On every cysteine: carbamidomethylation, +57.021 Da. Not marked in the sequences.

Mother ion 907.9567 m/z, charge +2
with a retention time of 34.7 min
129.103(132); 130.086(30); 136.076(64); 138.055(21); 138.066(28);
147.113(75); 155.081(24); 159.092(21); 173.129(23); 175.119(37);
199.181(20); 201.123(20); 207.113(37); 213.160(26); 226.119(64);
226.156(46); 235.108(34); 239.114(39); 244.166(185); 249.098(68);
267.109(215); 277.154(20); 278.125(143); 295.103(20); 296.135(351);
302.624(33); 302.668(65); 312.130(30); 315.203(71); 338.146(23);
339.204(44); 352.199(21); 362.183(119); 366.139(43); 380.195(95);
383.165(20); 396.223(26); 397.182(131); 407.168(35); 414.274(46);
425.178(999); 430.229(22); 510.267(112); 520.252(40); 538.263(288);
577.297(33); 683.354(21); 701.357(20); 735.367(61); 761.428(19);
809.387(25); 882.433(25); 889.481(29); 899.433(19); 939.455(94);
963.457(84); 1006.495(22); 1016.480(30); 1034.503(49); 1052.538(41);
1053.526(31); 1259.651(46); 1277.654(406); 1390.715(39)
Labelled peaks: 147.113 is y1+ +K | 244.166 is y2+ +P | 315.203 is y3+ +A | 430.229 is y4+ +D | 577.297 is y5+ +F | 735.367 is y7+ +GT | 882.433 is y8+ +F | 939.455 is y9+ +G | 1052.538 is y10+ +L | 1277.654 is y12+ +PQ | 296.135 is b3+ +SAH | 425.178 is b4+ +E | 538.263 is b5+ +I | 129.103 is y1-H2O+ | 130.086 is y1-NH3+ | 226.156 is y2-H2O+ | 1259.651 is y12-H2O+ | 278.125 is b3-H2O+ | 407.168 is b4-H2O+ | 520.252 is b5-H2O+ | 397.182 is a4+ | 510.267 is a5+ | 226.119 is int(PQ) | 239.114 is int(HE-CO) | 249.098 is int(HE-H2O) | 267.109 is int(HE) | 338.146 is int(AHE) | 339.204 is int(IPQ) | 362.183 is int(HEI-H2O) | 380.195 is int(HEI) | 396.223 is int(PQLG)
Possible sequences:
* SAHEIPQLGFGTFDAPK (confident)
Mods: none
Formula: C83H123N21O25
Calculated mass: 1813.8999 Da
Share of listed intensity explained: 80%
Protein: Aldo keto reductase family 1 member B4 (EmuJ_000156400, A0A087VZW9)
Location: 39-55
Species: Echinococcus multilocularis
Peptide ends: one end was not made by the enzyme
Residues whose order the peaks leave open: S1-H3, P6-Q7, G11-T12

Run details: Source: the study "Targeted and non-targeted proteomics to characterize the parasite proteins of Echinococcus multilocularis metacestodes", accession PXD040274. The sample was sourced from Echinococcus multilocularis. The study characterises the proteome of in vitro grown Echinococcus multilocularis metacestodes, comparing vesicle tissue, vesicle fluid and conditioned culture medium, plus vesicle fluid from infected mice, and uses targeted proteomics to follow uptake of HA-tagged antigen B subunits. Cleaved with trypsin. Ion dissociation was performed by HCD.